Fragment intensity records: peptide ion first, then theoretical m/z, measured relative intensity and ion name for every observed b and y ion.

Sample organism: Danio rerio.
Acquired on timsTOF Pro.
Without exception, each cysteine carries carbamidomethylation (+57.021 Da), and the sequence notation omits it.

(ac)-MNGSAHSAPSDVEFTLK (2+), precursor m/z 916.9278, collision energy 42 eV
432.1548 -- 0.13 <b4>, 508.3130 -- 0.69 <y4>, 637.3555 -- 0.79 <y5>, 640.2508 -- 0.40 <b6>, 727.2828 -- 0.28 <b7>, 736.4240 -- 1.00 <y6>, 798.3199 -- 0.43 <b8>, 851.4509 -- 0.67 <y7>
1035.5356 -- 0.45 <y9>, 1659.7972 -- 0.16 <y16>

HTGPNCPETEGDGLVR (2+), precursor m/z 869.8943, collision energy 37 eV
239.1139 -- 0.55 <b2>, 274.1874 -- 0.85 <y2>, 296.1353 -- 0.21 <b3>, 444.2929 -- 1.00 <y4>, 507.2310 -- 0.91 <b5>, 616.3413 -- 0.40 <y6>, 667.2617 -- 0.21 <b6>, 745.3839 -- 0.53 <y7>
764.3145 -- 0.47 <b7>, 846.4316 -- 0.64 <y8>, 893.3571 -- 0.91 <b8>, 975.4742 -- 0.38 <y9>, 1072.5270 -- 0.89 <y10>, 1232.5576 -- 0.17 <y11>, 1295.4957 -- 0.17 <b12>, 1500.6747 -- 0.23 <y14>
1564.6697 -- 0.49 <b15>

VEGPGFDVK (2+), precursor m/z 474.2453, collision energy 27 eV
229.1183 -- 0.13 <b2>, 286.1397 -- 0.47 <b3>, 361.2082 -- 0.81 <y3>, 440.2140 -- 0.60 <b5>, 508.2766 -- 0.56 <y4>, 565.2980 -- 0.66 <y5>, 587.2824 -- 0.46 <b6>, 662.3508 -- 0.65 <y6>
702.3093 -- 0.34 <b7>, 719.3723 -- 1.00 <y7>, 848.4149 -- 0.16 <y8>

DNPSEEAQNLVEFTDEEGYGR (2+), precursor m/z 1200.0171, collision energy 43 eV
230.0771 -- 0.47 <b2>, 232.1404 -- 0.68 <y2>, 327.1299 -- 0.86 <b3>, 395.2037 -- 0.52 <y3>, 414.1619 -- 0.86 <b4>, 452.2252 -- 0.88 <y4>, 543.2045 -- 0.62 <b5>, 581.2678 -- 0.41 <y5>
672.2471 -- 0.65 <b6>, 710.3104 -- 0.61 <y6>, 743.2842 -- 0.79 <b7>, 825.3373 -- 0.14 <y7>, 871.3428 -- 0.67 <b8>, 926.3850 -- 1.00 <y8>, 985.3857 -- 0.62 <b9>, 1073.4535 -- 0.32 <y9>
1098.4698 -- 0.33 <b10>, 1197.5382 -- 0.35 <b11>, 1202.4960 -- 0.27 <y10>, 1301.5645 -- 0.64 <y11>, 1326.5808 -- 0.20 <b12>, 1473.6492 -- 0.14 <b13>, 1528.6914 -- 0.27 <y13>

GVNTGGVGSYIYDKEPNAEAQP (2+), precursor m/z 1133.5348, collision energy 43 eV
315.1663 -- 0.72 <y3>, 372.1878 -- 0.34 <b4>, 429.2092 -- 1.00 <b5>, 444.2089 -- 0.72 <y4>, 486.2307 -- 0.62 <b6>, 515.2460 -- 0.24 <y5>, 585.2991 -- 0.98 <b7>, 629.2889 -- 0.98 <y6>
726.3417 -- 0.57 <y7>, 729.3526 -- 0.36 <b9>, 855.3843 -- 0.16 <y8>, 892.4159 -- 0.38 <b10>, 983.4792 -- 0.40 <y9>, 1261.5696 -- 0.21 <y11>

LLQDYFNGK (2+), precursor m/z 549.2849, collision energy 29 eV
204.1343 -- 0.18 <y2>, 227.1754 -- 0.17 <b2>, 318.1772 -- 0.30 <y3>, 355.2340 -- 0.18 <b3>, 465.2456 -- 1.00 <y4>, 470.2609 -- 0.19 <b4>, 628.3090 -- 0.56 <y5>, 743.3359 -- 0.57 <y6>
780.3926 -- 0.20 <b6>, 871.3945 -- 0.76 <y7>, 951.4570 -- 0.12 <b8>, 984.4785 -- 0.32 <y8>

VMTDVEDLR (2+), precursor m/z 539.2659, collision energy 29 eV
231.1162 -- 0.04 <b2>, 288.2030 -- 0.27 <y2>, 332.1638 -- 0.02 <b3>, 403.2299 -- 0.08 <y3>, 447.1908 -- 0.04 <b4>, 532.2725 -- 0.25 <y4>, 546.2592 -- 0.02 <b5>, 631.3409 -- 0.39 <y5>
675.3018 -- 0.01 <b6>, 746.3679 -- 0.29 <y6>, 790.3287 -- 0.02 <b7>, 847.4156 -- 1.00 <y7>, 978.4561 -- 0.18 <y8>

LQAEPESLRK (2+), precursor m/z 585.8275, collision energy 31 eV
242.1499 -- 0.46 <b2>, 303.2139 -- 0.20 <y2>, 313.1870 -- 1.00 <b3>, 416.2980 -- 0.11 <y3>, 442.2296 -- 0.32 <b4>, 503.3300 -- 0.28 <y4>, 539.2824 -- 0.11 <b5>, 632.3726 -- 0.19 <y5>
729.4254 -- 0.85 <y6>, 755.3570 -- 0.17 <b7>, 858.4680 -- 0.38 <y7>, 929.5051 -- 0.70 <y8>, 1024.5422 -- 0.25 <b9>, 1057.5636 -- 0.43 <y9>

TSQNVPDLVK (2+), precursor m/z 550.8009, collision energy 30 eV
189.0870 -- 0.26 <b2>, 246.1812 -- 0.04 <y2>, 317.1456 -- 0.19 <b3>, 359.2653 -- 0.23 <y3>, 431.1885 -- 0.22 <b4>, 474.2922 -- 0.09 <y4>, 530.2569 -- 0.04 <b5>, 571.3450 -- 1.00 <y5>
627.3097 -- 0.07 <b6>, 670.4134 -- 0.18 <y6>, 784.4564 -- 0.08 <y7>, 855.4207 -- 0.10 <b8>, 912.5149 -- 0.12 <y8>, 954.4891 -- 0.12 <b9>, 999.5469 -- 0.04 <y9>

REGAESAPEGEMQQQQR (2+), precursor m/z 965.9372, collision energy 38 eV
414.2096 -- 0.78 <b4>, 543.2521 -- 1.00 <b5>, 559.2947 -- 0.98 <y4>, 701.3213 -- 0.22 <b7>, 818.3937 -- 0.22 <y6>, 927.4166 -- 0.95 <b9>, 1004.4578 -- 0.56 <y8>

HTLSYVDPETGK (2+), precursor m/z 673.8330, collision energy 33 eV
239.1139 -- 0.25 <b2>, 305.1819 -- 0.18 <y3>, 352.1979 -- 0.12 <b3>, 434.2245 -- 0.41 <y4>, 439.2299 -- 0.23 <b4>, 531.2773 -- 1.00 <y5>, 602.2933 -- 0.34 <b5>, 646.3043 -- 0.36 <y6>
701.3617 -- 0.14 <b6>, 745.3727 -- 0.16 <y7>, 816.3887 -- 0.54 <b7>, 908.4360 -- 0.12 <y8>, 995.4680 -- 0.12 <y9>, 1042.4840 -- 0.18 <b9>, 1108.5521 -- 0.20 <y10>, 1143.5317 -- 0.10 <b10>
1200.5531 -- 0.05 <b11>, 1209.5997 -- 0.12 <y11>

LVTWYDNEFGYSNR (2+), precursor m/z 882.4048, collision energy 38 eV
213.1598 -- 0.91 <b2>, 314.2074 -- 1.00 <b3>, 376.1939 -- 0.35 <y3>, 500.2867 -- 0.40 <b4>, 539.2573 -- 0.60 <y4>, 596.2787 -- 0.78 <y5>, 663.3501 -- 0.92 <b5>, 743.3471 -- 0.38 <y6>
778.3770 -- 0.88 <b6>, 872.3897 -- 0.10 <y7>, 892.4199 -- 0.23 <b7>, 986.4326 -- 0.91 <y8>, 1021.4625 -- 0.48 <b8>, 1101.4596 -- 0.37 <y9>, 1264.5229 -- 0.24 <y10>, 1551.6499 -- 0.33 <y12>